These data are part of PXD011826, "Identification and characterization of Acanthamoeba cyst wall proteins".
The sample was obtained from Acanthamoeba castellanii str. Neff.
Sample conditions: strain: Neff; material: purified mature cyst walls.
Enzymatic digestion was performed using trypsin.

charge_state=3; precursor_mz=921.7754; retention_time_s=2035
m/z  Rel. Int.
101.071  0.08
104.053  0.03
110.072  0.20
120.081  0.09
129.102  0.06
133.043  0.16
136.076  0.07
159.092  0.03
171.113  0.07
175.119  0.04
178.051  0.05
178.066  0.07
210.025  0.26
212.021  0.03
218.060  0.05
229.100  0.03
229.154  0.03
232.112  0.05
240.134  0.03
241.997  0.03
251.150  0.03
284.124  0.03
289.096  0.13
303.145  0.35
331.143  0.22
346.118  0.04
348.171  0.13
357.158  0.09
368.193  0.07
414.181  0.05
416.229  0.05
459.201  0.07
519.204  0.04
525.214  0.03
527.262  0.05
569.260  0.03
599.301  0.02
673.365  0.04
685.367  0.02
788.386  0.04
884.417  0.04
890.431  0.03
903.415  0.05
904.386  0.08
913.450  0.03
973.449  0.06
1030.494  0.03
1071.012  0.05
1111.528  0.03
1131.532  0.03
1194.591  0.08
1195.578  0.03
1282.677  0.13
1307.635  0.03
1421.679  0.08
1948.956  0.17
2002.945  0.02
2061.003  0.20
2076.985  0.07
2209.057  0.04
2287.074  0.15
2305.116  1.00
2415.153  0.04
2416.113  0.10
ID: LGC(cam)QPMQGIEEVNLYKDDGTVIHF
How sure: firm, 99%
Could also be: none close
Modifications: carbamidomethylation on C3
Chemical formula: C121H187N31O39S2
Matched intensity: 64%
Bond coverage: 10 of 23
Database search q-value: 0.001
Protein match: Nascent polypeptide-associated complex subunit beta (ACA1_071440, L8HE68)
Observed mass: 2762.304 Da
Residues whose order the peaks leave open: L1-G2, P5-Q7, G8-L14, Y15-K16, G19-V21, H23-F24
Fragment matches: y2 (303.15), y3 (416.23), y6 (673.37), y7 (788.39), y8 (903.42), y10 (1194.59), y17 (1948.96), y20 (2305.12), b2 (171.11), b3 (331.14), b4 (459.20), y18-NH3(2+) (1030.49), y20-H2O (2287.07), y21-H2O (2415.15), y21-NH3 (2416.11), int GC(cam) (218.06), int PM (229.10), int IH (251.15), int C(cam)Q (289.10), int GC(cam)Q (346.12), int QPM (357.16), int PMQG (414.18), int PMQGI (527.26), imm(Q) (101.07), imm(M) (104.05), imm(H) (110.07), imm(F) (120.08), imm(C(cam)) (133.04), imm(Y) (136.08)